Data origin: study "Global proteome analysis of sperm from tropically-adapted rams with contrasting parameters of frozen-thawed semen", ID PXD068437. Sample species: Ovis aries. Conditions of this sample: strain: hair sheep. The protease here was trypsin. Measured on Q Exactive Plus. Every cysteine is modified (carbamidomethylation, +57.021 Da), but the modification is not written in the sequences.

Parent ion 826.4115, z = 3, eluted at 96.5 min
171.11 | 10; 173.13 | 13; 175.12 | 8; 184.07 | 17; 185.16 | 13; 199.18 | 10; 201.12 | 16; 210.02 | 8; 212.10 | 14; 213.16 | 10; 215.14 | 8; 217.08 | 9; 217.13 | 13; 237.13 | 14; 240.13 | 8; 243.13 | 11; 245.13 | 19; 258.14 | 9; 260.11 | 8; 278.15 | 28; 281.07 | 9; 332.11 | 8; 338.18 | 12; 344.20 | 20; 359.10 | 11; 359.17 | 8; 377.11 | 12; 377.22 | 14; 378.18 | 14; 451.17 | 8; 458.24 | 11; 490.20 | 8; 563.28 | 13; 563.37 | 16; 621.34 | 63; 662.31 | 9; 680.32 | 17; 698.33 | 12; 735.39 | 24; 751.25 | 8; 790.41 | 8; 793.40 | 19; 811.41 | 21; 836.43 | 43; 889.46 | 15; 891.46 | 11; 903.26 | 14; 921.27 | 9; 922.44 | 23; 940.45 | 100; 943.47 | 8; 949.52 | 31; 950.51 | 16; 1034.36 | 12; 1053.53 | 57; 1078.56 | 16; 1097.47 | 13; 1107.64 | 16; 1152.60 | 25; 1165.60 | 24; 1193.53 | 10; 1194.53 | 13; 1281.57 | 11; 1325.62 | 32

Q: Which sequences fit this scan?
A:
* VHTWSSLELVCSELTNPFVMK - almost certain, 99%

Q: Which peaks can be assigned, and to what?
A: 173.13 -> internal-SL-CO; 185.16 -> internal-LV-CO; 201.12 -> internal-SL; 212.10 -> internal-NP; 213.16 -> internal-LV; 215.14 -> internal-LT; 217.08 -> internal-SE; 217.13 -> internal-PF-CO; 237.13 -> b2; 243.13 -> internal-LE; 245.13 -> internal-PF; 260.11 -> internal-VC; 278.15 -> y2; 338.18 -> b3; 344.20 -> internal-PFV; 359.10 -> internal-CSE-H2O; 359.17 -> internal-NPF; 377.11 -> internal-CSE; 377.22 -> y3; 458.24 -> internal-NPFV; 490.20 -> internal-CSEL; 621.34 -> y5; 680.32 -> b6-H2O; 698.33 -> b6; 735.39 -> y6; 793.40 -> b7-H2O; 811.41 -> b7; 836.43 -> y7; 922.44 -> b8-H2O; 940.45 -> b8; 949.52 -> y8; 1053.53 -> b9; 1078.56 -> y9; 1152.60 -> b10; 1165.60 -> y10; 1325.62 -> y11

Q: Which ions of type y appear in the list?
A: y2, y3, y5, y6, y7, y8, y9, y10 and y11.

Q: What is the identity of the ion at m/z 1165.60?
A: The peak at m/z 1165.60 is y10: the last 10 residues (SELTNPFVMK), charge 1+.

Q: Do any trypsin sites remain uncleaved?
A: No missed sites.